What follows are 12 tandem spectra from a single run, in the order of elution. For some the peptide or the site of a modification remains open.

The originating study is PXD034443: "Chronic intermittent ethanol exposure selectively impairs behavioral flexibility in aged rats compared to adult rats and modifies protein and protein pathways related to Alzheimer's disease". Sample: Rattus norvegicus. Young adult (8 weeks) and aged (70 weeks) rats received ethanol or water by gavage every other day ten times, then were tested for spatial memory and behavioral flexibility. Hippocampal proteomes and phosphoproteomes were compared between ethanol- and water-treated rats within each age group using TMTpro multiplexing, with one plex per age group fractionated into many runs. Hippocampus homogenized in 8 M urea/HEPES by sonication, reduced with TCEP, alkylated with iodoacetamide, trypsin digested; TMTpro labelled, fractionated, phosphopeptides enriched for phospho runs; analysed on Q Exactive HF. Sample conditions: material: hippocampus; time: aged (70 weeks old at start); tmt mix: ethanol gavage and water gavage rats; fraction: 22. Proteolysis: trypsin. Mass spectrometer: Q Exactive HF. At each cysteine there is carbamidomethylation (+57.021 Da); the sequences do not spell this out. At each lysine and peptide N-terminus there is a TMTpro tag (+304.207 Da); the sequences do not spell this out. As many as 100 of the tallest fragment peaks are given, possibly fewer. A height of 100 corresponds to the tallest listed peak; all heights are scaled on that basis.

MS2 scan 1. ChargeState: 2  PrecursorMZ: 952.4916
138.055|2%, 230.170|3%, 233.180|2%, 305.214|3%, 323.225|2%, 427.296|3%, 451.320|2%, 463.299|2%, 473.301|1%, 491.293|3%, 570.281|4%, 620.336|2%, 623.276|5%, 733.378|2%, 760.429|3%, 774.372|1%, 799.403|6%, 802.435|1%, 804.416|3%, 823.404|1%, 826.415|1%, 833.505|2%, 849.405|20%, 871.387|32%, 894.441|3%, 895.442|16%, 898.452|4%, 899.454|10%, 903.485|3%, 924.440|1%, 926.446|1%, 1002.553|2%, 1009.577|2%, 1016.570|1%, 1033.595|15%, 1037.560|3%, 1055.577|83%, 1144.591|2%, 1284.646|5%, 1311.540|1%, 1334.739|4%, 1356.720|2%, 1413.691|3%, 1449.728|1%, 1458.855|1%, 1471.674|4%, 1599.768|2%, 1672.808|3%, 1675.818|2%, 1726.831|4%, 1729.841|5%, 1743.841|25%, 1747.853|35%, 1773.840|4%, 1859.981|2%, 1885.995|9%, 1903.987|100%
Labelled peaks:
| m/z | ion |
|---|---|
| 305.214 | whole tag |
| 451.320 | y1 |
| 463.299 | a1 |
| 491.293 | b1 |
| 620.336 | b2 |
| 871.387 | b5 |
| 1016.570 | y7-NH3 |
| 1033.595 | y7 |
| 1284.646 | y10 |
| 1413.691 | y11 |
| 1903.987 | p |
Plausible peptides:
  WEGGDPGVSNQK with a sodium ion in place of a proton (+21.982 Da) (unlocalised)	about even
Measured neutral mass: 1902.969 Da

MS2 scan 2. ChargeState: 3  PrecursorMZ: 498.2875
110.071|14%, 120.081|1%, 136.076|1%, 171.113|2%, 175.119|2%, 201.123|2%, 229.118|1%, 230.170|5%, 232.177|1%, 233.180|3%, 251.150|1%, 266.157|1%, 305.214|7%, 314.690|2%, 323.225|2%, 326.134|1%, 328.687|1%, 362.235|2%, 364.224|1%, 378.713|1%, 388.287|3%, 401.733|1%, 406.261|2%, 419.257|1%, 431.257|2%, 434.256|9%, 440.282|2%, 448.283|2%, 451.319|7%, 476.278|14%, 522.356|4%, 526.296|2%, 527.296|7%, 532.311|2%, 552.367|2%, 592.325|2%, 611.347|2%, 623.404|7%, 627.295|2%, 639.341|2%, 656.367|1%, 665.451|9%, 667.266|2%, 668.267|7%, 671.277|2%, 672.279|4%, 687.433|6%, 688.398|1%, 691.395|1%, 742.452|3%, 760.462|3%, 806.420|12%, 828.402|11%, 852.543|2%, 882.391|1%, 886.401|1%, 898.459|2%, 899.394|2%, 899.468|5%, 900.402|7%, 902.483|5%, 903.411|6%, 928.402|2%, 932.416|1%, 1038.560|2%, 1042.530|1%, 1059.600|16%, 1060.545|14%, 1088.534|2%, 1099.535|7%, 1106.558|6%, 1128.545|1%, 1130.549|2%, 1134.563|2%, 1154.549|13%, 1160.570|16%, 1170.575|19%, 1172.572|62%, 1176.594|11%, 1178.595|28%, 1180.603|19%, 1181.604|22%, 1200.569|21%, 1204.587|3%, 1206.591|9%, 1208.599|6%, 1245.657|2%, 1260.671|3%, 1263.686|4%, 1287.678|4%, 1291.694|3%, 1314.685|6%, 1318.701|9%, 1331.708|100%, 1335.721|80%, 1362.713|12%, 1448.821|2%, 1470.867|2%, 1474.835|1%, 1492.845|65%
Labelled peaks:
| m/z | ion |
|---|---|
| 305.214 | whole tag |
| 401.733 | y4++ |
| 406.261 | a1 |
| 434.256 | b1 |
| 451.319 | y1 |
| 552.367 | y2 |
| 592.325 | b3 |
| 665.451 | y3 |
| 691.395 | b4 |
| 828.402 | b5 |
| 1042.530 | b7 |
| 1059.600 | y7 |
| 1492.845 | p |
Plausible peptides:
  ETGVDLTK + a sodium ion in place of a proton (+21.982 Da) (site open)	about even
Measured neutral mass: 1491.841 Da

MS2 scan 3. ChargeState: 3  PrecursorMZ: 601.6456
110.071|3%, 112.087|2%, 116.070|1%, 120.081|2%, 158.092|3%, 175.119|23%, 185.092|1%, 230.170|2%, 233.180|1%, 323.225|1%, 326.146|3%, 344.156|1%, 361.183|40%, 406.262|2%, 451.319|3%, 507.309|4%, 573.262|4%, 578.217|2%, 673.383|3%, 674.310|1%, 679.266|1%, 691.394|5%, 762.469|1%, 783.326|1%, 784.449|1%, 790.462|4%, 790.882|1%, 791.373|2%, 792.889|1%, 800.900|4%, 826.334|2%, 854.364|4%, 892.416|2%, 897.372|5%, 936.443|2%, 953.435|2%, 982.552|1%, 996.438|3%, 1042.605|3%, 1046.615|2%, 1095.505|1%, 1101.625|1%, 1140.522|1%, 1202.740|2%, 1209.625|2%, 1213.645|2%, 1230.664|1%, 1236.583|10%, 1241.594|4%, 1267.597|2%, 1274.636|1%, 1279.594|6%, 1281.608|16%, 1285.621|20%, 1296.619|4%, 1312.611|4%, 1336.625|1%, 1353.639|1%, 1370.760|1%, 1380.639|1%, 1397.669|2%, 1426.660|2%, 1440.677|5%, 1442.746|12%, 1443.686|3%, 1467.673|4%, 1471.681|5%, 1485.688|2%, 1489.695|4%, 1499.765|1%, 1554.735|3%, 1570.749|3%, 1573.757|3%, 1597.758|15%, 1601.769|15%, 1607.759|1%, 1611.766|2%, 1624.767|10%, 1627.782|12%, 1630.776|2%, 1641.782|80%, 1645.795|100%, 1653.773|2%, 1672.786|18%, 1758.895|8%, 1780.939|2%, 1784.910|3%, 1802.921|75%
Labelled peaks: no ion series assigned
Plausible peptides: no confident match
Measured neutral mass: 1801.915 Da

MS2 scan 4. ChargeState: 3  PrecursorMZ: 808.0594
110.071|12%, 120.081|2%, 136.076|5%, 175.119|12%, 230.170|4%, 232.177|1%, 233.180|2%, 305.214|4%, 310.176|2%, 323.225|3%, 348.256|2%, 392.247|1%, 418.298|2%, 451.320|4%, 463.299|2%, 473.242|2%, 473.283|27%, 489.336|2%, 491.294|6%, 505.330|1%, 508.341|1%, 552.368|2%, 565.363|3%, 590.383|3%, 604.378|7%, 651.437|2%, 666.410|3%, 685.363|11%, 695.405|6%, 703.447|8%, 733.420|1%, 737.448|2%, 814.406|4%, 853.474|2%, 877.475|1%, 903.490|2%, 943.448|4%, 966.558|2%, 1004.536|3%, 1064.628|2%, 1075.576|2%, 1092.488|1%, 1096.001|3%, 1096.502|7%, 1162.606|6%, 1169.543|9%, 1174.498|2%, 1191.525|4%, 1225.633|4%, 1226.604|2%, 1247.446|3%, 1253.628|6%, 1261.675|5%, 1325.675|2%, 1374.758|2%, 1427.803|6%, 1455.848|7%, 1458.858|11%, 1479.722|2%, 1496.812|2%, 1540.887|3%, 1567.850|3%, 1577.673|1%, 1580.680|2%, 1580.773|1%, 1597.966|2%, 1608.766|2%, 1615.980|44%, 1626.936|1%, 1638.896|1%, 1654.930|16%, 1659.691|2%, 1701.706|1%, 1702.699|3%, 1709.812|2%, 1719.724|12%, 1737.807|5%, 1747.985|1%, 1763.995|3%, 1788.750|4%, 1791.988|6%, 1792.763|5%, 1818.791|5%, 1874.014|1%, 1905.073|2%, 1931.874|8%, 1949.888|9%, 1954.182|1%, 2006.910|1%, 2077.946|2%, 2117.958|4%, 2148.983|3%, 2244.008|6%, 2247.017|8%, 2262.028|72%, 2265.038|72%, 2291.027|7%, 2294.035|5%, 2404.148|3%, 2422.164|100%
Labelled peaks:
| m/z | ion |
|---|---|
| 175.119 | y1 |
| 305.214 | whole tag |
| 463.299 | a1 |
| 473.283 | y5 |
| 491.294 | b1 |
| 604.378 | b2 |
| 685.363 | y7 |
| 703.447 | b3 |
| 814.406 | y8 |
| 943.448 | y9 |
| 1169.543 | y11 |
| 1225.633 | a9 |
| 1253.628 | b9 |
| 1479.722 | b11 |
| 1580.773 | a12 |
| 1608.766 | b12 |
| 1701.706 | y17-H2O |
| 1702.699 | y17-NH3 |
| 1709.812 | a13 |
| 1719.724 | y17 |
| 1737.807 | b13 |
| 1818.791 | y18 |
| 1931.874 | y19 |
| 1949.888 | b15 |
| 2006.910 | b16 |
| 2077.946 | b17 |
| 2148.983 | b18 |
| 2422.164 | p |
Plausible peptides:
  WIVPGGGMEPEEEPDGAAVR with a sodium ion in place of a proton (+21.982 Da); the site is not settled	highly likely
Protein match: Diphosphoinositol polyphosphate phosphohydrolase 3-alpha (Nudt11, D3ZYH3); Measured neutral mass: 2421.156 Da

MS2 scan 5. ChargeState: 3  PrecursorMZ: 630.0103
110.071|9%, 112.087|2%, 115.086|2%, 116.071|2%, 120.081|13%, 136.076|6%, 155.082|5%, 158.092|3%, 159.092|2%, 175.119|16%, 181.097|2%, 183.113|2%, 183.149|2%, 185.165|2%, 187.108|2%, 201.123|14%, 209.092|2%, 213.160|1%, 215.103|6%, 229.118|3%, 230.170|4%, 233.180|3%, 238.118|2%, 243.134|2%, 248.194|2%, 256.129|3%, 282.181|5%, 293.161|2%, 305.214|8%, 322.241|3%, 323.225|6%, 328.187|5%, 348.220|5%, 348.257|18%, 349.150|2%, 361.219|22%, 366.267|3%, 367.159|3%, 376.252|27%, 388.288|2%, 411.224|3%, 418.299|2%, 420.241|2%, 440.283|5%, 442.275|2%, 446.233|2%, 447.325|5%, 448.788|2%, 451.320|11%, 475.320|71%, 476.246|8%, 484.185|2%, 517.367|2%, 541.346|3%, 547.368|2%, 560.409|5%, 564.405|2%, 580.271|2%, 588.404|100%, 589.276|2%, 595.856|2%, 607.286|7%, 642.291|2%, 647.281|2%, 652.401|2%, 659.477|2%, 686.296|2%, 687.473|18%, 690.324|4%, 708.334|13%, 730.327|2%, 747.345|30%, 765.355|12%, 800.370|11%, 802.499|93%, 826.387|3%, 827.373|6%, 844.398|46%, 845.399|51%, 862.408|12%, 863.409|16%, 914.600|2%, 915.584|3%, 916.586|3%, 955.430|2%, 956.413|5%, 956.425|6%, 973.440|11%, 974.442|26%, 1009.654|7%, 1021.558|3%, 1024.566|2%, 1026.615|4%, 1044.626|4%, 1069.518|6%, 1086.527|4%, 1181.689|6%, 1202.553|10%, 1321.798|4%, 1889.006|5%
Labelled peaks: no ion series assigned
Plausible peptides: unidentified
Measured neutral mass: 1887.009 Da

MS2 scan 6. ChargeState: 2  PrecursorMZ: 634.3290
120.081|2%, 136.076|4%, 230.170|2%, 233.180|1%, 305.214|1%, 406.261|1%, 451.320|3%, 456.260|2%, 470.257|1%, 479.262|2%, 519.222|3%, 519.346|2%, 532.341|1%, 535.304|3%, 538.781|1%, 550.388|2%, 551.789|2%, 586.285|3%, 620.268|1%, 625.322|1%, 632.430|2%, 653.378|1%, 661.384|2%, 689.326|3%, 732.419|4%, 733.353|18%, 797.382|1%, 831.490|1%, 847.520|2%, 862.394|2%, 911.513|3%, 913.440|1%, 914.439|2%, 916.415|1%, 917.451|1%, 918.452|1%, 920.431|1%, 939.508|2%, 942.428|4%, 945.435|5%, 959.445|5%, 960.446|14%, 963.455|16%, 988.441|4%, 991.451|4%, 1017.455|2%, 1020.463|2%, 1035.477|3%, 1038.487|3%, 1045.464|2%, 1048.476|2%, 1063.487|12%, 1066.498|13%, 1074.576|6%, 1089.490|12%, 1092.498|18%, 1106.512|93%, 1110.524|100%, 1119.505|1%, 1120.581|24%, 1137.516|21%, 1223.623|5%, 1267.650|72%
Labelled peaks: no ion series assigned
Plausible peptides: unassigned
Measured neutral mass: 1266.643 Da

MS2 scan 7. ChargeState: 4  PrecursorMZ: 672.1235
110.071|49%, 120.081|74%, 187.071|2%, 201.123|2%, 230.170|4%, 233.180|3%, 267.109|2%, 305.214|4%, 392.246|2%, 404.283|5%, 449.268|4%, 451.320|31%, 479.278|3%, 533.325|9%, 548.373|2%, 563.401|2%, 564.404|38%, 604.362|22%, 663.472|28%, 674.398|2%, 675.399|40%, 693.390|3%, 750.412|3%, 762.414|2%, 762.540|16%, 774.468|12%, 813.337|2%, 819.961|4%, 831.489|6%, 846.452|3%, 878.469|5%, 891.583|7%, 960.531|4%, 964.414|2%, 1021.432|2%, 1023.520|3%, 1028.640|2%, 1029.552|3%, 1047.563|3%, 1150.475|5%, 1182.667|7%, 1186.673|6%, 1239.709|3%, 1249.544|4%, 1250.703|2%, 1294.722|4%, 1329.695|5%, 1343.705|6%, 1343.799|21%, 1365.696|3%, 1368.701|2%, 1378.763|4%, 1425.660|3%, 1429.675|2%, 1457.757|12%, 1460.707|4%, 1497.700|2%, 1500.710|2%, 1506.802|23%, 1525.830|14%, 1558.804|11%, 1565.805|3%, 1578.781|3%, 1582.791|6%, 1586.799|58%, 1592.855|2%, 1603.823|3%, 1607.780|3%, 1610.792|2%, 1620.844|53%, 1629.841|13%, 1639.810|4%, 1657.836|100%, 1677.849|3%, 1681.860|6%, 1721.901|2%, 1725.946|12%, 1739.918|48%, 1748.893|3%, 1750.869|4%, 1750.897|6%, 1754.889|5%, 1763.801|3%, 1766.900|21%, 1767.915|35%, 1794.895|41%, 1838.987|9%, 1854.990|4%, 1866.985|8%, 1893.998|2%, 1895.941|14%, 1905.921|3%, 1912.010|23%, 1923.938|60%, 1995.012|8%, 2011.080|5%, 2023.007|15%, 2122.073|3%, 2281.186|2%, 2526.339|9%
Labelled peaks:
| m/z | ion |
|---|---|
| 110.071 | imm. H |
| 120.081 | imm. F |
| 187.071 | GE internal |
| 201.123 | SL internal |
| 267.109 | HE internal |
| 305.214 | whole tag |
| 404.283 | b1 |
| 451.320 | y1 |
| 533.325 | b2 |
| 564.404 | y2 |
| 604.362 | b3 |
| 663.472 | y3 |
| 675.399 | b4 |
| 762.540 | y4 |
| 774.468 | b5 |
| 819.961 | y11++ |
| 831.489 | b6 |
| 891.583 | y5 |
| 960.531 | b7 |
| 1028.640 | y6 |
| 1029.552 | b8-H2O |
| 1047.563 | b8 |
| 1250.703 | y8 |
| 1378.763 | y9 |
| 1525.830 | y10 |
| 1558.804 | a12 |
| 1586.799 | b12 |
| 1629.841 | a13 |
| 1657.836 | b13 |
| 1725.946 | y12 |
| 1766.900 | a14 |
| 1767.915 | a14 isotope |
| 1794.895 | b14 |
| 1854.990 | y13 |
| 1893.998 | y14-H2O |
| 1895.941 | a15 |
| 1905.921 | b15-H2O |
| 1912.010 | y14 |
| 1923.938 | b15 |
| 1995.012 | a16 |
| 2011.080 | y15 |
| 2023.007 | b16 |
| 2122.073 | b17 |
Plausible peptides:
  VEAAVGESLFQEAHEVVLK and a sodium ion in place of a proton (+21.982 Da), position not fixed by the fragments	highly likely
Protein match: glutathione transferase (Gstt3, A0A8I6GKZ0); Measured neutral mass: 2684.465 Da

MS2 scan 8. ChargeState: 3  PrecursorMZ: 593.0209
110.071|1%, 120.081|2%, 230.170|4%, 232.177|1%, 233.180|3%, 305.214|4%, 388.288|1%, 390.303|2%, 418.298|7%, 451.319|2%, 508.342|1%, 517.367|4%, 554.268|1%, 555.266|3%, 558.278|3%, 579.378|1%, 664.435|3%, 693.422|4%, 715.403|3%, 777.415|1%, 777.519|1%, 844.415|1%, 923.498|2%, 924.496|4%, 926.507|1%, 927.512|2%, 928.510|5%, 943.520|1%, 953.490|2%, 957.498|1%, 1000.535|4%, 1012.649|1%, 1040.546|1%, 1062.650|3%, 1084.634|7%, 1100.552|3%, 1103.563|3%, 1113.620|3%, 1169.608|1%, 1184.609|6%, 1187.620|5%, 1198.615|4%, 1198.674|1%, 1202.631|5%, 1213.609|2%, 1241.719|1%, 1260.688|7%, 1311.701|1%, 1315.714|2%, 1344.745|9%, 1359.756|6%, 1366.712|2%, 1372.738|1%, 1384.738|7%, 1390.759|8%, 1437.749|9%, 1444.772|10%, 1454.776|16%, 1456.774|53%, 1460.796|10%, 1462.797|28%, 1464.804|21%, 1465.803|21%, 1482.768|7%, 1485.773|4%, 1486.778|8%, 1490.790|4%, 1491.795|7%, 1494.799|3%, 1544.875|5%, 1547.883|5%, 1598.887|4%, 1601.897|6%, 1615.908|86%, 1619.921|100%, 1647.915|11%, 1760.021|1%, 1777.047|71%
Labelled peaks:
| m/z | ion |
|---|---|
| 120.081 | imm. F |
| 305.214 | whole tag |
| 390.303 | a1 |
| 418.298 | b1 |
| 451.319 | y1 |
| 508.342 | y2 |
| 517.367 | b2 |
| 579.378 | y3 |
| 664.435 | b3 |
| 693.422 | y4 |
| 777.519 | b4 |
| 943.520 | y6 |
| 1000.535 | y7 |
| 1084.634 | b7 |
| 1113.620 | y8 |
| 1198.674 | b8 |
| 1260.688 | y9 |
| 1359.756 | y10 |
| 1777.047 | p |
Plausible peptides:
  LVFLGLDNAGK + a sodium ion in place of a proton (+21.982 Da) (site open)	about even
Measured neutral mass: 1776.041 Da

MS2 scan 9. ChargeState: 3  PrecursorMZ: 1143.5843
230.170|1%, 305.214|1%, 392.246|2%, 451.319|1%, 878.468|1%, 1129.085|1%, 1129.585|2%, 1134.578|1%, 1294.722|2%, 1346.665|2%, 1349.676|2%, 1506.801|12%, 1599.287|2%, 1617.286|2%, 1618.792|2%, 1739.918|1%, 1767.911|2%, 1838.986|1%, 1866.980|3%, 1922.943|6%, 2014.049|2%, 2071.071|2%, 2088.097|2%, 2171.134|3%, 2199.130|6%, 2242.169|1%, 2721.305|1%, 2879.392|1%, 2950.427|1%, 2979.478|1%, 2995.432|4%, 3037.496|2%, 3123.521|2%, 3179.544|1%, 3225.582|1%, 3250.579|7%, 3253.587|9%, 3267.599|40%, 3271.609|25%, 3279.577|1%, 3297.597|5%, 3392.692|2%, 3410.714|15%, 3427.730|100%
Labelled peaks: no ion series assigned
Plausible peptides: unidentified
Measured neutral mass: 3427.731 Da

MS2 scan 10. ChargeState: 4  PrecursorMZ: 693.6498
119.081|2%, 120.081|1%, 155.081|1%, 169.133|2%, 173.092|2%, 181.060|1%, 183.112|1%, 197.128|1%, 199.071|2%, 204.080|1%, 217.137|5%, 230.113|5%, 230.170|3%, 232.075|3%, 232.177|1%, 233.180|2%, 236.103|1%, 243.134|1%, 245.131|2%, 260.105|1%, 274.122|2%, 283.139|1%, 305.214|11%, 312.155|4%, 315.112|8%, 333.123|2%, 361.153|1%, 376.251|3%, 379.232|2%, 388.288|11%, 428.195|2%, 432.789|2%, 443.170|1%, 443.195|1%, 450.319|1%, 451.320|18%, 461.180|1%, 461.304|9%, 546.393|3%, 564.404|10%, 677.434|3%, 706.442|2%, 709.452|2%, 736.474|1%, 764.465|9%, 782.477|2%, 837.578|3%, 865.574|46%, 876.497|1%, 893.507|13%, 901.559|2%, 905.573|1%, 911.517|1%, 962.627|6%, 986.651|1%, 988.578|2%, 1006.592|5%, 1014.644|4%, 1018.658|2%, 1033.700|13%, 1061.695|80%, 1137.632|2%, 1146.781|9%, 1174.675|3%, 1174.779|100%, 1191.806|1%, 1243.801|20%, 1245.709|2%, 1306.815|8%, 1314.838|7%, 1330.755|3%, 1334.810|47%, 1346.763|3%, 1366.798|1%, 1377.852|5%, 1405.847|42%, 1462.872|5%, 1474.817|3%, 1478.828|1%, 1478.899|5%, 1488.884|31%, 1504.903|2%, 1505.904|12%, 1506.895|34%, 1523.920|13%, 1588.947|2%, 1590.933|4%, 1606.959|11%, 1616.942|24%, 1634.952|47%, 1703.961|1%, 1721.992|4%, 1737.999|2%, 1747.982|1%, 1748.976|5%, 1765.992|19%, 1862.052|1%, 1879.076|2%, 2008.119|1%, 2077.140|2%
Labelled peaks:
| m/z | ion |
|---|---|
| 155.081 | AT-H2O internal |
| 169.133 | PV-CO internal |
| 173.092 | AT internal |
| 181.060 | ES[Dehydrated]-H2O internal |
| 197.128 | PV internal |
| 199.071 | ES[Dehydrated] internal |
| 204.080 | CA-CO internal |
| 217.137 | ML-CO internal |
| 230.113 | TQ internal |
| 232.075 | CA internal |
| 243.134 | LE internal |
| 245.131 | ML internal |
| 260.105 | QM internal |
| 274.122 | IC internal |
| 305.214 | whole tag |
| 312.155 | LES[Dehydrated] internal |
| 315.112 | CAT-H2O internal |
| 333.123 | CAT internal |
| 361.153 | TQM internal |
| 376.251 | b1 |
| 443.195 | MLES[Dehydrated] internal |
| 451.320 | y1 |
| 461.180 | CATQ internal |
| 546.393 | y2-H2O |
| 564.404 | y2 |
| 677.434 | y3-H2O |
| 764.465 | y4 |
| 837.578 | a3 |
| 865.574 | b3 |
| 893.507 | y5 |
| 962.627 | b4 |
| 988.578 | y6-H2O |
| 1006.592 | y6 |
| 1033.700 | a5 |
| 1061.695 | b5 |
| 1137.632 | y7 |
| 1146.781 | a6 |
| 1174.779 | b6 |
| 1306.815 | a7 |
| 1334.810 | b7 |
| 1377.852 | a8 |
| 1405.847 | b8 |
| 1478.899 | a9 |
| 1488.884 | b9-H2O |
| 1506.895 | b9 |
| 1606.959 | a10 |
| 1616.942 | b10-H2O |
| 1634.952 | b10 |
| 1737.999 | a11 |
| 1747.982 | b11-H2O |
| 1748.976 | b11-NH3 |
| 1765.992 | b11 |
| 1862.052 | b12-NH3 |
| 1879.076 | b12 |
| 2008.119 | b13 |
| 2077.140 | b14 |
Plausible peptides:
  AGKPVICATQMLES[Dehydrated]MIK	about even
  AGKPVICATQMLE[Dehydrated]SMIK	less likely
Measured neutral mass: 2770.570 Da

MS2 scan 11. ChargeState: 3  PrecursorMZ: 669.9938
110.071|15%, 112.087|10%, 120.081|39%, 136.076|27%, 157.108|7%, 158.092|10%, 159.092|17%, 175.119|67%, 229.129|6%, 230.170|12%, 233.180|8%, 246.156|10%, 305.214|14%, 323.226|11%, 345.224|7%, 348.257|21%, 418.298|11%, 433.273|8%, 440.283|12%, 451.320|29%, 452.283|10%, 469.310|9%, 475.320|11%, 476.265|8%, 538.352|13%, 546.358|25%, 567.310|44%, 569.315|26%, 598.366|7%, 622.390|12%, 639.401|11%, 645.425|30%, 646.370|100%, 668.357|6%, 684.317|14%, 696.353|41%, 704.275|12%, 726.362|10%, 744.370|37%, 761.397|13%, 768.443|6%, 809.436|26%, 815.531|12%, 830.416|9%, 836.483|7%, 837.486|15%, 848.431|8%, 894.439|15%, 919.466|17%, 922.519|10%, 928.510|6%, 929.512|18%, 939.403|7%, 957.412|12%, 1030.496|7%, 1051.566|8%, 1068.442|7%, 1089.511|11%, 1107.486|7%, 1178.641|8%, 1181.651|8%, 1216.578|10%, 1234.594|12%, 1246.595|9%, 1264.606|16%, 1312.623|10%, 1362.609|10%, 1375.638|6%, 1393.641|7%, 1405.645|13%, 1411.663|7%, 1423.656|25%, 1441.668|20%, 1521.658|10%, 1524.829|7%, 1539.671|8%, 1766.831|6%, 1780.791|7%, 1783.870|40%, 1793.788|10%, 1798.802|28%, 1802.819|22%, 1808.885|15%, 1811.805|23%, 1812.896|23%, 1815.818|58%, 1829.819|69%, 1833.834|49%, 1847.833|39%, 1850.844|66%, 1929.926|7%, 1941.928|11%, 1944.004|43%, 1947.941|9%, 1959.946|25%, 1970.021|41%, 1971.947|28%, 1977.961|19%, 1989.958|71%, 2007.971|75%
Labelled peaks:
| m/z | ion |
|---|---|
| 112.087 | imm. R-NH3 |
| 120.081 | imm. F |
| 157.108 | y1-H2O |
| 158.092 | y1-NH3 |
| 175.119 | y1 |
| 229.129 | y2-NH3 |
| 246.156 | y2 |
| 305.214 | whole tag |
| 345.224 | y3 |
| 452.283 | b1 |
| 476.265 | y4 |
| 567.310 | b2 |
| 646.370 | y6 |
| 668.357 | a3 |
| 696.353 | b3 |
| 744.370 | y7-NH3 |
| 761.397 | y7 |
| 809.436 | b4 |
| 830.416 | y8-H2O |
| 848.431 | y8 |
| 919.466 | y9 |
| 922.519 | b5 |
| 1068.442 | y10-H2O |
| 1089.511 | b6 |
| 1312.623 | y12 |
| 1362.609 | b9 |
| 1423.656 | y13-H2O |
| 1441.668 | y13 |
| 1539.671 | y14-NH3 |
| 2007.971 | p |
Plausible peptides:
  FDEILEASDGIMVAR with a calcium ion in place of two protons (+37.947 Da) (unlocalised)	highly likely
Measured neutral mass: 2006.960 Da

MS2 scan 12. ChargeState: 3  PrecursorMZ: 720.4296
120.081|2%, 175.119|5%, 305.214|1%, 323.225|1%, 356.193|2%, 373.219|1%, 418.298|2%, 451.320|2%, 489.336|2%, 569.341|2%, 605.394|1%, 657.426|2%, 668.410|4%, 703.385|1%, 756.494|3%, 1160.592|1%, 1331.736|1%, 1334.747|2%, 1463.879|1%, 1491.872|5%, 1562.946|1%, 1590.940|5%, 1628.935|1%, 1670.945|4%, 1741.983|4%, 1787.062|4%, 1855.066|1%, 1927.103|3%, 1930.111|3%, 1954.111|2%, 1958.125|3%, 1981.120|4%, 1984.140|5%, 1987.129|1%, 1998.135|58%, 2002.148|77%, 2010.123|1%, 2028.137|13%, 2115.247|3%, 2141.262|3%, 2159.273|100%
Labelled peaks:
| m/z | ion |
|---|---|
| 175.119 | y1 |
| 305.214 | whole tag |
| 356.193 | y3-NH3 |
| 373.219 | y3 |
| 418.298 | b1 |
| 489.336 | b2 |
| 569.341 | y5 |
| 657.426 | b4 |
| 668.410 | y6 |
| 756.494 | b5 |
| 1160.592 | y11-NH3 |
| 1463.879 | a12 |
| 1491.872 | b12 |
| 1562.946 | a13 |
| 1590.940 | b13 |
| 1670.945 | y16 |
| 1741.983 | y17 |
| 1787.062 | b15 |
| 2159.273 | p |
Plausible peptides:
  LAPAVLLSGLTEVPVPTR + a sodium ion in place of a proton (+21.982 Da) (site open)	about even
Measured neutral mass: 2158.267 Da